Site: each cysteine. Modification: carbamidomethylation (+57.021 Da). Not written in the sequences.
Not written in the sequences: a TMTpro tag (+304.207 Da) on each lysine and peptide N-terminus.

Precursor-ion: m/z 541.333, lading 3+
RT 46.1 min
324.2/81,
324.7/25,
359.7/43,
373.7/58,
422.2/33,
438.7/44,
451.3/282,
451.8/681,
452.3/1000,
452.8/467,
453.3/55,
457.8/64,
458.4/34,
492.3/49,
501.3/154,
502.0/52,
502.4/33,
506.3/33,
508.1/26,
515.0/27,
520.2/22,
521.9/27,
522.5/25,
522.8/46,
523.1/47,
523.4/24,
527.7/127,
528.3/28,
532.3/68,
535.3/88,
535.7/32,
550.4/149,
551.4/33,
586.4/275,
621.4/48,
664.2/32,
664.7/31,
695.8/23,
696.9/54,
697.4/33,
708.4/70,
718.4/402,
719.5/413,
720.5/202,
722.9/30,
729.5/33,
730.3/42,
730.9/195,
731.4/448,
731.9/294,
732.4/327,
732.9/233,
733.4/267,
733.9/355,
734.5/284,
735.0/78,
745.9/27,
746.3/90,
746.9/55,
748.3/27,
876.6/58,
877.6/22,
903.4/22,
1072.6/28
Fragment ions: y1 at 451.3, y2 at 550.4, y3 at 621.4, y4 at 708.4, y6 at 876.6, b3²⁺ at 324.2, b4 at 746.3, b4²⁺ at 373.7, b6²⁺ at 457.8, b8 at 1072.6, b9²⁺ at 586.4, a4 at 718.4, b7²⁺ or b2-NH3 at 501.3, parent-H2O³⁺ at 535.3, y2 isotope at 551.4, y6 isotope at 877.6
Peptide candidates:
- RGEVPASAVK	99%
PTMs: only the fixed ones | Calculated mass: 1620.9808 Da | Explained intensity: 22% | Cleavages seen: 6 of 9 | Neutral mass: 1620.977 Da

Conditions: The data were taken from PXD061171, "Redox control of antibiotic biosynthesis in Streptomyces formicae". Sample organism: Streptomyces formicae. Experimental condition: material: whole-cell biomass; medium: SFM agar; time: 5 days growth. The protein sample was treated with trypsin for digestion. Precursors were fragmented using CID; instrument: Orbitrap Eclipse. Fragment tolerance: 0.5 m/z.